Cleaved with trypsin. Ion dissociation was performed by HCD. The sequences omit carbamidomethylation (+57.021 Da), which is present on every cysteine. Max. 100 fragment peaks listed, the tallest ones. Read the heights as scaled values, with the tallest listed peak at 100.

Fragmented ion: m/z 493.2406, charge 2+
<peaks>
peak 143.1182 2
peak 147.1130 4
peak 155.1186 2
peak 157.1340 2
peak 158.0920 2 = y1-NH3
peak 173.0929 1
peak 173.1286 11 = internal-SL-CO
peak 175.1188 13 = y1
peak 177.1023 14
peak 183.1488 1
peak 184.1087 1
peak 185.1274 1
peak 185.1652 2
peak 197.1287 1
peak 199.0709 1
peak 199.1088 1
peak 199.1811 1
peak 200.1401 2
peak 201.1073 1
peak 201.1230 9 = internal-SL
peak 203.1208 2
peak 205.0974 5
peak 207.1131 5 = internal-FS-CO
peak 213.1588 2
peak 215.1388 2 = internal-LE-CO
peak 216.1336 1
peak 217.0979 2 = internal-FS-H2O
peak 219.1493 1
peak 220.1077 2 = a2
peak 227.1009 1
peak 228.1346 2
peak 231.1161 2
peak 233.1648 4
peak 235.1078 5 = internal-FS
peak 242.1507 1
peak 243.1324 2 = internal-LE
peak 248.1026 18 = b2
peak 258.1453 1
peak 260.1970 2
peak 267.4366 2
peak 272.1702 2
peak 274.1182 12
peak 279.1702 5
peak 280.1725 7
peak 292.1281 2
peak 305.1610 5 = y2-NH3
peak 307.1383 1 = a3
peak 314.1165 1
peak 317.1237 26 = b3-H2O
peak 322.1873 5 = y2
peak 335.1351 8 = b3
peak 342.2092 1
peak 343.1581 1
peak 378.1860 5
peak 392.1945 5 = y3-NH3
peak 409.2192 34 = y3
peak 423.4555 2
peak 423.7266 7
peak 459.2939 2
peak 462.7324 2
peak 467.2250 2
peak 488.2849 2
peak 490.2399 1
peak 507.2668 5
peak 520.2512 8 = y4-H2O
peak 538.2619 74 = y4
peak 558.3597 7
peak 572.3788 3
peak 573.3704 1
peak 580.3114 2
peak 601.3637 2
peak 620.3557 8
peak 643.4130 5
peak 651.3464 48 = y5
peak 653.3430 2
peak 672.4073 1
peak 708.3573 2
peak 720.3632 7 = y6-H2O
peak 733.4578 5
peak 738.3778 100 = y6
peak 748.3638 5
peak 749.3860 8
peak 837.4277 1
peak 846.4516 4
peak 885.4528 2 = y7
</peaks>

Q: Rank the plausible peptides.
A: {"(+43.01)-GFSLESFR": "99%"}

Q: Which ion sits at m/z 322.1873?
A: The identity of the m/z 322.1873 peak is y2: the last 2 residues (FR), charge 1+.

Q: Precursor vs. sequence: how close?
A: The deviation from the calculated m/z of 493.2405 is +0.2 ppm.

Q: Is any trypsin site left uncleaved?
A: None were missed.

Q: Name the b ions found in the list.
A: b2 and b3.